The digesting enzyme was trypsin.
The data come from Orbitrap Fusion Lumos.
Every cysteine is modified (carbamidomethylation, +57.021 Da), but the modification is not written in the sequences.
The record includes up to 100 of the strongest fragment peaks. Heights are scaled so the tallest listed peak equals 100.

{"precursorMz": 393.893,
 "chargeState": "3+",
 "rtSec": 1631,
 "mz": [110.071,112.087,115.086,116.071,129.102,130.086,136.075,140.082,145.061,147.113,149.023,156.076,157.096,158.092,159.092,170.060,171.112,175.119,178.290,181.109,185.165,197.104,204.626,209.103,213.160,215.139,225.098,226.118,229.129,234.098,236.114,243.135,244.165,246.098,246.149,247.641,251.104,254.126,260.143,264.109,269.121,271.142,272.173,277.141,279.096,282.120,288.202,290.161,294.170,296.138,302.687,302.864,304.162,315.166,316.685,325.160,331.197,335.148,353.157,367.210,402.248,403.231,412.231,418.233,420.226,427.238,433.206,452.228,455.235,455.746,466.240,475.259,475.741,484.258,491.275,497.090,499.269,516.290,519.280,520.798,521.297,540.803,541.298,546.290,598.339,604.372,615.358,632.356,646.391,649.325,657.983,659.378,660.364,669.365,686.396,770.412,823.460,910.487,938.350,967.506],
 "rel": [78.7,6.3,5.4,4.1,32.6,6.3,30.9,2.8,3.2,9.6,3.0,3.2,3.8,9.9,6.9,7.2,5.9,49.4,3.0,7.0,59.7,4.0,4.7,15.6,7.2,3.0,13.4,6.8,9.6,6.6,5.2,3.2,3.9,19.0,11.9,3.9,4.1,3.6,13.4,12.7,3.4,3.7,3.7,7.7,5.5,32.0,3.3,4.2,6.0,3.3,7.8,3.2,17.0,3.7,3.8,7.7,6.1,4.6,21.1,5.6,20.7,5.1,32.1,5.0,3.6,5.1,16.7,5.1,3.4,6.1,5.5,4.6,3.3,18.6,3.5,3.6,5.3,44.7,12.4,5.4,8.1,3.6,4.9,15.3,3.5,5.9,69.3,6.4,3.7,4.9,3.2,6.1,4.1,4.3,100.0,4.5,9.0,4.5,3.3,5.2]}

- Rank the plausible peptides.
  VIGSHAVNGVAR
Reliability: 0.99

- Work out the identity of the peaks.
  110.071: imm H; 112.087: imm R-NH3; 129.102: internal GV-CO; 145.061: internal GS; 157.096: internal GV; 158.092: y1-NH3; 171.112: internal IG; 175.119: y1; 181.109: internal HA-CO; 185.165: a2; 197.104: internal SH-CO; 209.103: internal HA; 213.160: b2; 225.098: internal SH; 229.129: y2-NH3; 247.641: b5++; 264.109: internal GSH-H2O; 271.142: internal VNG; 282.120: internal GSH; 296.138: internal SHA; 353.157: internal GSHA; 402.248: y4; 412.231: y8++; 455.746: y9++; 475.259: y10-H2O++; 475.741: y10-NH3++; 484.258: y10++; 499.269: y5-NH3; 516.290: y5; 540.803: y11++; 598.339: y6-NH3; 615.358: y6; 669.365: y7-NH3; 686.396: y7; 823.460: y8; 910.487: y9; 967.506: y10

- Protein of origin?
  Alpha-1,4 glucan phosphorylase (PYGB, A0A6J2FBA4), residues 447 to 458.

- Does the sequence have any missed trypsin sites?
  None were missed.

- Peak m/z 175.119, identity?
  m/z 175.119 is labelled y1, which refers to the last residue (R), charge 1+.